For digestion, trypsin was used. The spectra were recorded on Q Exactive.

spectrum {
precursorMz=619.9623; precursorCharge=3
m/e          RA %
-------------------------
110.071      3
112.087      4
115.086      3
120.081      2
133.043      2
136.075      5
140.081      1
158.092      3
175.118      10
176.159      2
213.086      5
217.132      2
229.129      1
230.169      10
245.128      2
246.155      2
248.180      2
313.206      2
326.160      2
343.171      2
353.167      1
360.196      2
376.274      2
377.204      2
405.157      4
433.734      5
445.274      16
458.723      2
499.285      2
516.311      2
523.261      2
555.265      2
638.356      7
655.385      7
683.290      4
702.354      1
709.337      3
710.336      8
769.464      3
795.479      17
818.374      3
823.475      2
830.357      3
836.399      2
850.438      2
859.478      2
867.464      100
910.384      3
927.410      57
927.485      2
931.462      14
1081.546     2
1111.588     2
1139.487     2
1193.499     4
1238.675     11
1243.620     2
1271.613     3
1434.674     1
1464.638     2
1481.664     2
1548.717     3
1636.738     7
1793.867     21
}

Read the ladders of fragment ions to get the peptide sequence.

The 3+ precursor ion, m/z 619.9623, has neutral mass 1856.865 Da.

Starting from water plus a proton (19.018), the y series reads from the C-terminus:
y1 175.118: +156.100 = R
y2 246.155: +71.037 = A
y3 360.196: +114.041 = N
y4 523.261: +163.065 = Y
y5 683.290: +160.029 = C(+57.02)
y6 830.357: +147.067 = F
y7 927.410: +97.053 = P
y9 1139.487: +212.077 = a gap, perhaps D + P
y11 1481.664: +342.177 = a gap, perhaps R + W
MH+ minus the last y ion: 376.21 = M(+15.99) with the terminal +229.16

Reading the b ions from the N-terminus, with a proton (1.007) as the start:
b1 377.204: +376.197 = M(+15.99) with the terminal +229.16
b 931.462: +554.258 = a gap that this step does not resolve

Reading, N- to C-terminus: (+229.16)-M(+15.99)<342.177><212.077>PFC(+57.02)YNAR (unresolved stretches are given as masses).

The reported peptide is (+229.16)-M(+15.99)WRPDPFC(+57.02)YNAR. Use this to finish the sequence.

The gap of 342.177 is WR, calculated 342.180.
The gap of 212.077 is PD, calculated 212.080.
The peptide's calculated mass is 1856.865 Da.

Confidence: confident
Identified fragments: 175.12 = y1, 246.16 = y2, 360.20 = y3, 523.26 = y4, 683.29 = y5, 830.36 = y6, 927.41 = y7, 1139.49 = y9, 1481.66 = y11, 377.20 = b1, 931.46 = b5, 158.09 = y1-NH3, 229.13 = y2-NH3, 343.17 = y3-NH3, 910.38 = y7-NH3, 1464.64 = y11-NH3, 499.29 = b2-CH4SO, 655.39 = b3-CH4SO, 702.35 = b3-NH3, 867.46 = b5-CH4SO, 1111.59 = b7-CH4SO, 1271.61 = b8-CH4SO, 1434.67 = b9-CH4SO, 1548.72 = b10-CH4SO, 405.16 = internal PFC(+57.02), 555.27 = internal WRPD, 112.09 = imm(R-NH3), 120.08 = imm(F), 133.04 = imm(C(cam)), 136.08 = imm(Y), 230.17 = tag ion